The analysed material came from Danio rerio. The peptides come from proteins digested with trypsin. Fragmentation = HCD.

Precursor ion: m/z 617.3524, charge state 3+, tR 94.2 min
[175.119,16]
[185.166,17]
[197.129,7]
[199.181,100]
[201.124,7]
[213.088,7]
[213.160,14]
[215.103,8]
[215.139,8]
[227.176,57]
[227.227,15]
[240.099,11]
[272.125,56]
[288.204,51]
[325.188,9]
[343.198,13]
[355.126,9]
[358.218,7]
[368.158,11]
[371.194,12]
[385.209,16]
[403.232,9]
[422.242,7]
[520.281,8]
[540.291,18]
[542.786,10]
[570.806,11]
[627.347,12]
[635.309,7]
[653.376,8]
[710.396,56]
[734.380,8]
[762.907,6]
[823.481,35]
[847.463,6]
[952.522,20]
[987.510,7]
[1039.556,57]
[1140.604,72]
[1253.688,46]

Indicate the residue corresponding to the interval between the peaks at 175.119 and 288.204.
The difference is 113.085, which corresponds to leucine or isoleucine (L/I), residue mass 113.084.

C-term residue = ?
Arginine, i.e. R.

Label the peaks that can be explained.
175.12 = y(1), 185.17 = internal LV-CO, 197.13 = internal LT-H2O, 199.18 = a(2), 213.16 = internal LV, 215.10 = internal VD, 215.14 = internal LT, 227.18 = b(2), 272.13 = internal VDG, 288.20 = y(2), 371.19 = internal VDGV, 385.21 = internal LVDG, 403.23 = y(3), 520.28 = y(9)++, 540.29 = y(4), 570.81 = y(10)++, 627.35 = y(11)++, 653.38 = y(5), 710.40 = y(6), 762.91 = y(14)++, 823.48 = y(7), 952.52 = y(8), 1039.56 = y(9), 1140.60 = y(10), 1253.69 = y(11)

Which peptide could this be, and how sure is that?
1. ILVDGVLTSEIGLHDLR (prob. 0.99)